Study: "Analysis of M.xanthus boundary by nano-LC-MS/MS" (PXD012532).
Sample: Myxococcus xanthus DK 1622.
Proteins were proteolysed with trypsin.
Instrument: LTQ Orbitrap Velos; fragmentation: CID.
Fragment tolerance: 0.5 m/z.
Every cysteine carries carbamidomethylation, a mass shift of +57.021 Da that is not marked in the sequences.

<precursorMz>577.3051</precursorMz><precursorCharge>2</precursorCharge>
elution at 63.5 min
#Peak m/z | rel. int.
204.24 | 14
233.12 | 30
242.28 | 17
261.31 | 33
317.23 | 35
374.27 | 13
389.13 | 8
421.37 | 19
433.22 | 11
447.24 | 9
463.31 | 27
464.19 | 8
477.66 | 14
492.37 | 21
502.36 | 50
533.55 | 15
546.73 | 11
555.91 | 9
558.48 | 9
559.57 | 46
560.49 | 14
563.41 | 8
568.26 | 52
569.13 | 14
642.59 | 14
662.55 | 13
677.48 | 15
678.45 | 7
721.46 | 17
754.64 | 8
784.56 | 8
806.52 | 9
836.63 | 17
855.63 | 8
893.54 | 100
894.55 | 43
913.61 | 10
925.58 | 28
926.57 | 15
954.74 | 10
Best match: FLSENAAFVR [0.99]
PTMs: none | Formula: C53H80N14O15 | Theoretical neutral mass: 1152.5928 Da | Mass error: +2.5 ppm | Explained intensity: 41% | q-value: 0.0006 | Protein: Propionyl-CoA carboxylase, alpha subunit (pccA, Q1DDA2) | Position in protein: 86-95 | Organism: Myxococcus xanthus | Precursor neutral mass: 1152.596 Da
Interpreted peaks: 261.31 is b2; 421.37 is y3; 447.24 is y8++; 492.37 is y4; 563.41 is y5; 568.26 is prec-H2O++; 662.55 is b6; 677.48 is y6; 678.45 is y6 isotope; 806.52 is y7; 893.54 is y8; 894.55 is y8 isotope